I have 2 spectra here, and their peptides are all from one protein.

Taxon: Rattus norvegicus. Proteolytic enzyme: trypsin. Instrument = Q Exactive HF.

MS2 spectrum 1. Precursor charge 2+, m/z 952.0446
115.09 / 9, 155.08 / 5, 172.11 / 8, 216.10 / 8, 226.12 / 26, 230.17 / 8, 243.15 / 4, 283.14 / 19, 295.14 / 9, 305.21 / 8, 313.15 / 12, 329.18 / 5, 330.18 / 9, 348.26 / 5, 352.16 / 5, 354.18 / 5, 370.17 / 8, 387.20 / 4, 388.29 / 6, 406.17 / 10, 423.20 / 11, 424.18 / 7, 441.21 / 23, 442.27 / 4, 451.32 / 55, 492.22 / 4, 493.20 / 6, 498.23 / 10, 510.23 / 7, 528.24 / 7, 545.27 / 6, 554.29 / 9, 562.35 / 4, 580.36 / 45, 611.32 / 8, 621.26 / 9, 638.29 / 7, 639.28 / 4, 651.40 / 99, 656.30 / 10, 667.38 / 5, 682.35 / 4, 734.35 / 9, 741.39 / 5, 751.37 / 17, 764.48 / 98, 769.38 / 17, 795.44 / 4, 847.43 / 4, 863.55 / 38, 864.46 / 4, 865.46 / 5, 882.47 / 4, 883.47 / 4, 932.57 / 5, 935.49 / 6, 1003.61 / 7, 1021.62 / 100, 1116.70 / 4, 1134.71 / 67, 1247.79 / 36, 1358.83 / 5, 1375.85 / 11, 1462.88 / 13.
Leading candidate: SAGPQSQLLASVIAEK[TMTpro] (99%)
Ions assigned:
| m/z | ion |
|---|---|
| 451.32 | y1 |
| 580.36 | y2 |
| 651.40 | y3 |
| 764.48 | y4 |
| 863.55 | y5 |
| 1021.62 | y7 |
| 1134.71 | y8 |
| 1247.79 | y9 |
| 1375.85 | y10 |
| 1462.88 | y11 |
| 216.10 | b3 |
| 313.15 | b4 |
| 441.21 | b5 |
| 528.24 | b6 |
| 656.30 | b7 |
| 769.38 | b8 |
| 882.47 | b9 |
| 562.35 | y2-H2O |
| 932.57 | y6-H2O |
| 1003.61 | y7-H2O |
| 1116.70 | y8-H2O |
| 1358.83 | y10-NH3 |
| 295.14 | b4-H2O |
| 423.20 | b5-H2O |
| 424.18 | b5-NH3 |
| 510.23 | b6-H2O |
| 638.29 | b7-H2O |
| 639.28 | b7-NH3 |
| 751.37 | b8-H2O |
| 864.46 | b9-H2O |
| 935.49 | b10-H2O |
| 741.39 | a8 |
| 155.08 | GP internal |
| 226.12 | PQ internal |
| 283.14 | GPQ internal |
| 329.18 | SQL internal |
| 354.18 | AGPQ internal |
| 370.17 | GPQS internal |
| 442.27 | SQLL internal |
| 554.29 | PQSQL internal |
| 667.38 | PQSQLL internal |
| 305.21 | whole tag |
| 883.47 | b9+i |

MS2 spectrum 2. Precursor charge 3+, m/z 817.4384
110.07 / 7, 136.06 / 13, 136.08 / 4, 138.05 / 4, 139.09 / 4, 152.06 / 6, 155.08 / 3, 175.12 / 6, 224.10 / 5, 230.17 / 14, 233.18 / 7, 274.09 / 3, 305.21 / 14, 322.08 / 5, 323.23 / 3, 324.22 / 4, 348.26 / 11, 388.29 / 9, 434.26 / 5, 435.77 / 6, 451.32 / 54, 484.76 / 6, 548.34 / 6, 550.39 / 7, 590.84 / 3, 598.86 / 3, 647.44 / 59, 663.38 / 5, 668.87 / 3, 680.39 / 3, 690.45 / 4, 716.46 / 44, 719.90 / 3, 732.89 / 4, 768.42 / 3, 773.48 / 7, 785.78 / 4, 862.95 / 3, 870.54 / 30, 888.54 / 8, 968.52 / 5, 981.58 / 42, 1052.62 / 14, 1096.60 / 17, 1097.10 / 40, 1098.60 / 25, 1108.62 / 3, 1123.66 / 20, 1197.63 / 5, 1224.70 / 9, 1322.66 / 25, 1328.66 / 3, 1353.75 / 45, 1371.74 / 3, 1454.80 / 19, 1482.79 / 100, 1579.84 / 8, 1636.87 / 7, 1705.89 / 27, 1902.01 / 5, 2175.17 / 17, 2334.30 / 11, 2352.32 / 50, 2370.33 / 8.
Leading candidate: [TMTpro]-EK[TMTpro]DAATEEPGS[Phospho]PVK[TMTpro] (99%)
Ions assigned:
| m/z | ion |
|---|---|
| 451.32 | y1 |
| 550.39 | y2 |
| 647.44 | y3 |
| 324.22 | y3^2 |
| 968.52 | y6 |
| 484.76 | y6^2 |
| 434.26 | b1 |
| 981.58 | b3 |
| 1052.62 | b4 |
| 1123.66 | b5 |
| 1224.70 | b6 |
| 1353.75 | b7 |
| 1482.79 | b8 |
| 1579.84 | b9 |
| 1636.87 | b10 |
| 716.46 | y4-H3PO4 |
| 773.48 | y5-H3PO4 |
| 870.54 | y6-H3PO4 |
| 435.77 | y6-H3PO4^2 |
| 1371.74 | y11-H3PO4 |
| 732.89 | b8-H2O^2 |
| 1705.89 | b11-H3PO4 |
| 1902.01 | b13-H3PO4 |
| 1454.80 | a8 |
| 155.08 | PG internal |
| 322.08 | PGS[Phospho] internal |
| 548.34 | K[TMTpro]D internal |
| 305.21 | whole tag |

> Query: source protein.
Beta-adducin (Add2, Q05764).

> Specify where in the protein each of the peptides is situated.
SAGPQSQLLASVIAEK (512-527), EKDAATEEPGSPVK (584-597).

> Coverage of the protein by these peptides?
Sequence coverage: 30/725 residues, 4%.